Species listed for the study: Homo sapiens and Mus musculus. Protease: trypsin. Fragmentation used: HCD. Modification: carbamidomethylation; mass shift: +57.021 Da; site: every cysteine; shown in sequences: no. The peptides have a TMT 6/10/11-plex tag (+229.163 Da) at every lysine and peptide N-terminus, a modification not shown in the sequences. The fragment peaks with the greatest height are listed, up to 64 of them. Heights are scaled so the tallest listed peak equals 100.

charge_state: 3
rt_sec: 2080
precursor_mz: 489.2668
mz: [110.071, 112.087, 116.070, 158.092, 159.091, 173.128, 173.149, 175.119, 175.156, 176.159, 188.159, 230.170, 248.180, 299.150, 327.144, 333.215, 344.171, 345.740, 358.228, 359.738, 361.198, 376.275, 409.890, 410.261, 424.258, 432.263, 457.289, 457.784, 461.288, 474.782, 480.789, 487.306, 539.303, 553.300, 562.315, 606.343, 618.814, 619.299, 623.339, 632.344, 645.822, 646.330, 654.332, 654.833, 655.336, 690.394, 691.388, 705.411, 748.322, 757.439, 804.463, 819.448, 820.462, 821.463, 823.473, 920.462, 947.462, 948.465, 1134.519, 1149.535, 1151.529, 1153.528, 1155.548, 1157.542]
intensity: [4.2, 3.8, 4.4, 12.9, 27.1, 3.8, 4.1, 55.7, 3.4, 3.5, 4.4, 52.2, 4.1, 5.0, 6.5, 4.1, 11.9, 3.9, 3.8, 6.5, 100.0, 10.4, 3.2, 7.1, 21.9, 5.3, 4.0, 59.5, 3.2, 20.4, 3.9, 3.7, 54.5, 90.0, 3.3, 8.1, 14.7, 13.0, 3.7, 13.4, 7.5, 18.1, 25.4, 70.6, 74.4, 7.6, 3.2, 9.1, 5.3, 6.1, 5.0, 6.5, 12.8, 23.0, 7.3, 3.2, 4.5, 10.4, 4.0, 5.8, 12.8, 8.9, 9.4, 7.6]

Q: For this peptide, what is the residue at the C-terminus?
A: Arginine (R)

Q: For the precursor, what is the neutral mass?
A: Computed: 1464.779 Da. Method: (m/z − 1.00728) × 3.

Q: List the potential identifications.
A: MKEEEWR
How sure: 85%

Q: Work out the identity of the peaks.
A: {"imm(R-NH3)": 112.087, "y1-NH3": 158.092, "imm(W)": 159.091, "y1": 175.119, "tag ion": 230.170, "a1": 333.215, "y2-NH3": 344.171, "b2++": 359.738, "y2": 361.198, "b3++": 424.258, "b5++": 553.300, "y5": 748.322}

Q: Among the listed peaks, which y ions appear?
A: y1, y2 and y5.